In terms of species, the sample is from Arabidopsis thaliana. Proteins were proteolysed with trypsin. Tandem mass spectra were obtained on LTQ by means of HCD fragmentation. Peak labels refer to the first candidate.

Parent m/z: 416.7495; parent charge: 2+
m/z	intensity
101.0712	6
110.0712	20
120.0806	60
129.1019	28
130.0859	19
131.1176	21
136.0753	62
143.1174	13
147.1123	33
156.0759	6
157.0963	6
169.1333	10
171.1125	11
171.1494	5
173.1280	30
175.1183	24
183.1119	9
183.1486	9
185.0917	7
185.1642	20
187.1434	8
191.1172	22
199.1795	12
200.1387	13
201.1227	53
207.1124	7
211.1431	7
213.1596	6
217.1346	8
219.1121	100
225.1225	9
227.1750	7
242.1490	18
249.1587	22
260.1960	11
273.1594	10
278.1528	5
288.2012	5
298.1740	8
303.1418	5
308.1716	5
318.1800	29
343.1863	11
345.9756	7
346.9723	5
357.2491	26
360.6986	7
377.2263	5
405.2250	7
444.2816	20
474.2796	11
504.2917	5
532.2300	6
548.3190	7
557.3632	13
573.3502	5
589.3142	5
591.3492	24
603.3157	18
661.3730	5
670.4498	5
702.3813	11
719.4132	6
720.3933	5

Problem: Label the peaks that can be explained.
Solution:
  101.0712 imm Q
  120.0806 imm F
  129.1019 y1-H2O
  130.0859 y1-NH3
  147.1123 y1
  225.1225 b2-NH3
  242.1490 b2
  260.1960 y2
  298.1740 internal PSL
  444.2816 y4
  591.3492 y5
  702.3813 y6-NH3
  719.4132 y6

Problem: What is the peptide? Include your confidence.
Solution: LQFPSLK 95%

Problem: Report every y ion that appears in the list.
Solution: y1, y2, y4, y5 and y6.

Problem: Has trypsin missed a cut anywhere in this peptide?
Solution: No missed cleavages.

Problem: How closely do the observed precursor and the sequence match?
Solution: Computed m/z 416.7500, giving -1.2 ppm error.

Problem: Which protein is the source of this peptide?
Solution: Topless-related protein 4 (TPR4, Q27GK7), residues 161 to 167; it is shared, with other genes numbering 2.